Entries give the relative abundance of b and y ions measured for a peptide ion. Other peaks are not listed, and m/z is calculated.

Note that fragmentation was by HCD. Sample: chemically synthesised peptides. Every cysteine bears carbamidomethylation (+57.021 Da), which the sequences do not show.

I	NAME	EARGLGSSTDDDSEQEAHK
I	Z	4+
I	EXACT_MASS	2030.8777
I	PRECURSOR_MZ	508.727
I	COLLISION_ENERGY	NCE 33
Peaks
147.113;375 <y1> / 284.172;504 <y2> / 306.659;37 <y5^2> / 355.209;486 <y3> /
357.188;103 <b3> / 371.180;38 <y6^2> / 414.210;121 <b4> / 414.696;302 <y7^2> /
472.209;279 <y8^2> / 484.251;589 <y4> / 527.294;372 <b5> / 529.723;435 <y9^2> /
584.315;727 <b6> / 587.236;999 <y10^2> / 612.310;705 <y5> / 629.265;144 <b18^3> /
637.760;580 <y11^2> / 671.347;501 <b7> / 681.276;225 <y12^2> / 741.353;520 <y6> /
758.379;228 <b8> / 828.385;630 <y7> / 859.427;36 <b9> / 943.393;365 <b18^2> /
943.412;365 <y8> / 1058.438;349 <y9> / 1173.465;295 <y10>

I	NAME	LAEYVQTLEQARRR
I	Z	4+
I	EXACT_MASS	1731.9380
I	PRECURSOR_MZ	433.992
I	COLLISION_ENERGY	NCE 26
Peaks
175.119;91 <y1> / 185.128;218 <b2> / 279.683;8 <y4^2> / 310.186;28 <y7^3> /
314.171;172 <b3> / 343.712;58 <y5^2> / 343.869;44 <y8^3> / 386.555;25 <y9^3> /
408.233;227 <y6^2> / 419.578;50 <y10^3> / 464.775;336 <y7^2> / 473.932;121 <y11^3> /
477.234;131 <b4> / 515.299;999 <y8^2> / 516.946;83 <y12^3> / 540.625;183 <y13^3> /
576.303;80 <b5> / 579.329;882 <y9^2> / 628.863;422 <y10^2> / 704.361;10 <b6> /
710.394;311 <y11^2> / 774.916;26 <y12^2>

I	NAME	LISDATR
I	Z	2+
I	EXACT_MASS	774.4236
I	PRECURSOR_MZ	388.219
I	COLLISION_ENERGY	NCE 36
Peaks
175.119;453 <y1> / 227.175;60 <b2> / 276.167;50 <y2> / 347.204;796 <y3> /
462.231;107 <y4> / 549.263;999 <y5> / 662.347;194 <y6>

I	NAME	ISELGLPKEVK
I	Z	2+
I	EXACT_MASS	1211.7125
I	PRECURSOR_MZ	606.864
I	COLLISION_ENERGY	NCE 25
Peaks
147.113;169 <y1> / 201.123;229 <b2> / 246.181;497 <y2> / 330.166;472 <b3> /
375.224;36 <y3> / 385.742;19 <y7^2> / 442.284;152 <y8^2> / 443.250;144 <b4> /
484.277;14 <b9^2> / 500.271;158 <b5> / 503.319;20 <y4> / 506.806;472 <y9^2> /
533.811;8 <b10^2> / 550.322;847 <y10^2> / 600.372;792 <y5> / 613.356;119 <b6> /
710.408;6 <b7> / 713.456;158 <y6> / 770.477;999 <y7> / 838.503;13 <b8> /
883.561;410 <y8> / 967.546;344 <b9> / 1012.604;248 <y9> / 1066.614;145 <b10> /
1099.636;233 <y10>

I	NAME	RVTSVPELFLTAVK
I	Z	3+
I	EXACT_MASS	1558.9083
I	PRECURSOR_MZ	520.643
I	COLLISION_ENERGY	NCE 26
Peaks
147.113;40 <y1> / 246.181;19 <y2> / 256.177;3 <b2> / 272.166;5 <b5^2> /
317.218;27 <y3> / 320.692;45 <b6^2> / 339.713;30 <y6^2> / 385.214;29 <b7^2> /
396.255;35 <y7^2> / 418.266;96 <y4> / 441.756;39 <b8^2> / 444.257;192 <b4> /
509.303;945 <y9^2> / 531.350;171 <y5> / 543.325;999 <b5> / 571.832;9 <b10^2> /
622.356;7 <b11^2> / 678.419;357 <y6> / 769.420;335 <b7> / 791.503;249 <y7> /
882.504;98 <b8> / 920.545;101 <y8> / 1017.598;125 <y9> / 1029.573;19 <b9>

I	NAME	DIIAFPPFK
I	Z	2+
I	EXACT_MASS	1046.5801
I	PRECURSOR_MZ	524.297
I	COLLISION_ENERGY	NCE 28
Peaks
147.113;25 <y1> / 229.118;639 <b2> / 244.647;3 <y4^2> / 294.181;11 <y2> /
318.181;48 <y5^2> / 342.202;221 <b3> / 391.234;77 <y3> / 410.242;85 <y7^2> /
413.239;122 <b4> / 488.287;999 <y4> / 560.308;13 <b5> / 635.355;531 <y5> /
706.392;833 <y6> / 819.476;885 <y7>